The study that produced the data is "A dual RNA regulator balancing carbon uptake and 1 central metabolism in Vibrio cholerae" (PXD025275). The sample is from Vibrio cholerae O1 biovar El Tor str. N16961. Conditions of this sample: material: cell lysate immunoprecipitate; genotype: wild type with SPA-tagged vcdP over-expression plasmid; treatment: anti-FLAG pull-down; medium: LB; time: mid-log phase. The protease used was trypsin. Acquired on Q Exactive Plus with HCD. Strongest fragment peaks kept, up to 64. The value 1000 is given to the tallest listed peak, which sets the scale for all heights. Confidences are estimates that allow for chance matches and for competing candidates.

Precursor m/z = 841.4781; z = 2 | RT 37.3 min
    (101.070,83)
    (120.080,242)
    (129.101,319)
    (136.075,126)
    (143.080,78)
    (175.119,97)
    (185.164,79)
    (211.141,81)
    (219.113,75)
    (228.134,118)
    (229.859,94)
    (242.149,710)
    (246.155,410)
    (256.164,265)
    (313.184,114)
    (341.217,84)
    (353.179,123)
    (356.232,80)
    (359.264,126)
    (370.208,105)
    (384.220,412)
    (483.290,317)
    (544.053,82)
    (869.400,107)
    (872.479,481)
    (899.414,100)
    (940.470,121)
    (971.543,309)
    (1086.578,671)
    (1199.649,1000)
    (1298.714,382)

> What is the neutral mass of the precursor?
By the relation M = (m/z − 1.00728) × 2, M is 1680.942 Da.

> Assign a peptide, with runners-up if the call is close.
AAIQVLDVDANNVVLK
Assignment confidence: 0.99
Lower-ranked matches: n/a

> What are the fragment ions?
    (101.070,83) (imm. Q)
    (120.080,242) (?)
    (129.101,319) (y1-H2O)
    (136.075,126) (?)
    (143.080,78) (b2)
    (175.119,97) (?)
    (185.164,79) (?)
    (211.141,81) (?)
    (219.113,75) (?)
    (228.134,118) (internal-QV)
    (229.859,94) (?)
    (242.149,710) (internal-IQ)
    (246.155,410) (?)
    (256.164,265) (b3)
    (313.184,114) (internal-AIQ)
    (341.217,84) (internal-IQV)
    (353.179,123) (?)
    (356.232,80) (?)
    (359.264,126) (y3)
    (370.208,105) (?)
    (384.220,412) (b4)
    (483.290,317) (b5)
    (544.053,82) (?)
    (869.400,107) (?)
    (872.479,481) (y8)
    (899.414,100) (?)
    (940.470,121) (?)
    (971.543,309) (y9)
    (1086.578,671) (y10)
    (1199.649,1000) (y11)
    (1298.714,382) (y12)